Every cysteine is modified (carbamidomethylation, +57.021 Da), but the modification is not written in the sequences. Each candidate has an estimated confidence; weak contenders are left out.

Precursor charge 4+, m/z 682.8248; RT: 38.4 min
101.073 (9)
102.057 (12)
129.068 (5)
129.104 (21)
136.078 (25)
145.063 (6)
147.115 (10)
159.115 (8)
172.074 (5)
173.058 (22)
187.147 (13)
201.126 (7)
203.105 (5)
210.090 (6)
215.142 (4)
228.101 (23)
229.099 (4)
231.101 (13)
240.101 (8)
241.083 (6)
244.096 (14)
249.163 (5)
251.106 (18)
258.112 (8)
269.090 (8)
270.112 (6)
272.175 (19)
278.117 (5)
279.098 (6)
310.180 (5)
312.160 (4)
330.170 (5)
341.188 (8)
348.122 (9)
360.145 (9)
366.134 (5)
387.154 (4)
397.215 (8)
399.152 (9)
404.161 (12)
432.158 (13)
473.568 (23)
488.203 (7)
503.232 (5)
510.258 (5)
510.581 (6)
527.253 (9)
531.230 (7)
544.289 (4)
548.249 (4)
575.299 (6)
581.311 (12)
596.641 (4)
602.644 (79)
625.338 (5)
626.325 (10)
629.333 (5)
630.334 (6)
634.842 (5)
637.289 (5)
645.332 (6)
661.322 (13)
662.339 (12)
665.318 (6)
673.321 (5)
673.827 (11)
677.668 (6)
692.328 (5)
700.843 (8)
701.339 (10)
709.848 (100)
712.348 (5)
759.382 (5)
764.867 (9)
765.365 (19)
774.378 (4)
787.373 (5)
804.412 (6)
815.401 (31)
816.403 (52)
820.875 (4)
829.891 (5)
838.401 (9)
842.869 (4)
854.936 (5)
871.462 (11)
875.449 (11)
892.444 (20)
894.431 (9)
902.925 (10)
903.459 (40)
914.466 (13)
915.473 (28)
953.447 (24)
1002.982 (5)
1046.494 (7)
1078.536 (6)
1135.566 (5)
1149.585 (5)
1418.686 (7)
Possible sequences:
* GSTIDYSVTEEQPGDEKPNHFSYK (confidence 0.99)
Modifications: none
Cleavages seen: 14 of 23
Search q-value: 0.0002
Protein match: tRNA uridine 5-carboxymethylaminomethyl modification enzyme MnmG (mnmG, A0AAW8RDJ3)
Position in protein: 209-232
Residues the ladder does not order: G1-S2, T3-Y6, E11-Q12, G14-D15, E16-K17, P18-H20
Fragment assignments: 101.073 (immonium Q), 102.057 (immonium E), 129.104 (y1-H2O), 136.078 (immonium Y), 145.063 (b2), 147.115 (y1), 228.101 (b3-H2O), 270.112 (internal PGD), 310.180 (y2), 312.160 (internal TID-H2O), 330.170 (internal TID), 341.188 (b4-H2O), 348.122 (internal DYS-H2O), 360.145 (internal TEE), 366.134 (internal DYS), 387.154 (internal EEQ), 397.215 (y3), 473.568 (y12³⁺), 488.203 (internal TEEQ), 527.253 (y4-NH3), 544.289 (y4), 575.299 (y9²⁺), 637.289 (b6), 661.322 (y11²⁺), 700.843 (y12-H2O²⁺), 701.339 (y12-NH3²⁺), 709.848 (y12²⁺), 764.867 (y13-H2O²⁺), 765.365 (y13-NH3²⁺), 829.891 (y14-NH3²⁺), 838.401 (y14²⁺), 892.444 (y7), 902.925 (y15²⁺), 953.447 (y16²⁺), 1002.982 (y17²⁺), 1046.494 (y18²⁺), 1149.585 (y9), 1418.686 (y12)

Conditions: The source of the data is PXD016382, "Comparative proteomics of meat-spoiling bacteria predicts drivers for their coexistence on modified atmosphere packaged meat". Recorded for this sample: material: bacterial cells; medium: meat simulation medium; time: exponential growth phase. The digestion used trypsin. Fragmentation: HCD; instrument: Q Exactive HF-X.